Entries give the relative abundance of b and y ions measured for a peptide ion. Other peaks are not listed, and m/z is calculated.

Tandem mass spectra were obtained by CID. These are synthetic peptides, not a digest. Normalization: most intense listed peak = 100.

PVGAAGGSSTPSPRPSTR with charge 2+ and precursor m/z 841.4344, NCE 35
254.150 19 b3
325.187 25 b4
396.224 19 b5
453.246 25 b6
460.251 100 y4
499.773 6 y9++
510.267 12 b7
586.805 6 y11++
597.299 12 b8
611.812 6 b14++
615.315 25 y12++
616.353 12 y5
643.826 25 y13++
684.331 6 b9
713.405 44 y6
714.863 12 y15++
743.374 50 y16++
754.379 12 b17++
785.379 6 b10
792.908 50 y17++
800.437 38 y7
882.432 6 b11
897.490 31 y8
969.464 12 b12
998.538 12 y9
1066.516 6 b13
1085.570 12 y10
1222.617 81 b14
1406.702 19 b16
1507.750 25 b17

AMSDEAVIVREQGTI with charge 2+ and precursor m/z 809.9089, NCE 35
233.150 1 y2
290.171 2 y3
401.725 3 y7++
405.144 2 b4
418.230 9 y4
458.267 1 y8++
507.801 2 y9++
534.186 8 b5
536.776 5 b10++
547.272 12 y5
601.298 5 b11++
605.224 16 b6
607.841 9 y11++
665.354 28 y12++
693.838 71 b13++
703.373 100 y6
704.292 62 b7
708.870 9 y13++
744.362 85 b14++
774.390 9 y14++
802.442 40 y7
817.376 10 b8
915.526 78 y8
916.444 68 b9
1014.594 21 y9
1072.546 31 b10
1085.631 9 y10
1201.588 25 b11
1329.701 36 y12
1386.668 20 b13

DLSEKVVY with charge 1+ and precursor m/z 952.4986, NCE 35
445.193 7 b4
508.313 4 y4
573.288 16 b5
637.356 2 y5
672.356 78 b6
724.388 3 y6
771.425 100 b7
837.472 8 y7